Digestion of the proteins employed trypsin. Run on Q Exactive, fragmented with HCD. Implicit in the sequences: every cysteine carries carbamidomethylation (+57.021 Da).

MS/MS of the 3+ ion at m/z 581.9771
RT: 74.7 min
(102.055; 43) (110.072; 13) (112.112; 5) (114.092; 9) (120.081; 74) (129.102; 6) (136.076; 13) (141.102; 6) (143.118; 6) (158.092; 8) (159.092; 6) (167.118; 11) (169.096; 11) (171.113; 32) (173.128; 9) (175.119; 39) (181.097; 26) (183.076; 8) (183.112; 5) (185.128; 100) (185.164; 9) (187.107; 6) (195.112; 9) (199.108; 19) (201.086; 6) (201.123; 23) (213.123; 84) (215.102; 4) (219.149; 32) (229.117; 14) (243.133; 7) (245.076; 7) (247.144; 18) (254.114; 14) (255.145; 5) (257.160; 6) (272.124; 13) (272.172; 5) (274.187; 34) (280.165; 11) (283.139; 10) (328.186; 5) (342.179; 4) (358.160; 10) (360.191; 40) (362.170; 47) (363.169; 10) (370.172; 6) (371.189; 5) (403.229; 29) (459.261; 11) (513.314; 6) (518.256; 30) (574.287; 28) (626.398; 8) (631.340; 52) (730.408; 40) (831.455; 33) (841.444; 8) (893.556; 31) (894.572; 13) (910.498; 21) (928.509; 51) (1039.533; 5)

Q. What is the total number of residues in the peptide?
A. It has 15 residues.

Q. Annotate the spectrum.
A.
y1+ +R: 175.119
y5+: 631.340
y6+ +V: 730.408
y7+ +T: 831.455
y8+ +P: 928.509
b4+: 459.261
b5+ +D: 574.287
y1-NH3+: 158.092
y8-H2O+: 910.498
y9-H2O+: 1039.533
int(DLE): 358.160
imm. E: 102.055

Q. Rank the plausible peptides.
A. TIMIDLEPTVVDEIR (very strong)

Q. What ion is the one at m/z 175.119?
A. The ion at m/z 175.119 is y1+, corresponding to the last residue (R), charge 1+.

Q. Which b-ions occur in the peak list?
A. b4 and b5.

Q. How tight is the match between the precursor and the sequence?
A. The calculated m/z equals 581.9781; accordingly, the error equals -1.7 ppm.

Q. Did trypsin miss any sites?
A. No missed cleavages.